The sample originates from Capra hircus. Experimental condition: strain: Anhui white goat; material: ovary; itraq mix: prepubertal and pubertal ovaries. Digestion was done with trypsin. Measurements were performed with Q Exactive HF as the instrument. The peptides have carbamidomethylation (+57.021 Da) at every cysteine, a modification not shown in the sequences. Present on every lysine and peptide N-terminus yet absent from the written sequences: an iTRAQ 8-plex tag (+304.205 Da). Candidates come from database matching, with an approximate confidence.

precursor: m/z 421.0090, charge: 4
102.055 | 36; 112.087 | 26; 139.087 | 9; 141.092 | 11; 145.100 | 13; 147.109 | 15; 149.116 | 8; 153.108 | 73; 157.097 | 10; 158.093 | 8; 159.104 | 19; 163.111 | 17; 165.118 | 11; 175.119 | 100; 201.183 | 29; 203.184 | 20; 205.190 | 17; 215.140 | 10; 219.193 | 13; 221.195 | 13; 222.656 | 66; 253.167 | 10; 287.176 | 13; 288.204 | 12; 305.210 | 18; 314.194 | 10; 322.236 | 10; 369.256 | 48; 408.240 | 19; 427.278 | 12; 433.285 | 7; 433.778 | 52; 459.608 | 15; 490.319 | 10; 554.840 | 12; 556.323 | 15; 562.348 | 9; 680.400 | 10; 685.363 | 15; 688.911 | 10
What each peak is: 175.119 is y1 | 222.656 is y3++ | 433.778 is b2++ | 369.256 is b1++ | 102.055 is imm. E | 112.087 is imm. R-NH3 | 408.240 is y6++ | 305.210 is intact tag | 685.363 is y5-NH3 | 556.323 is y4-NH3 | 287.176 is y4++ | 554.840 is b4++ | 427.278 is y3-NH3 | 490.319 is b3++ | 314.194 is y2-NH3 | 158.093 is y1-NH3
Match: KELEELRR [0.99]
Molecular formula: C59[13C]14H129N21[15N]2O21
Calculated mass: 1680.0144 Da
Matched intensity: 55%
Backbone bonds with an ion: 6 of 7
Protein: GDP-fucose protein O-fucosyltransferase 2 (POFUT2, A0A452DLV8)
Residues: 337-344
Organism: Capra hircus
Measured neutral mass: 1680.007 Da
Order not shown by the fragments: L6-R7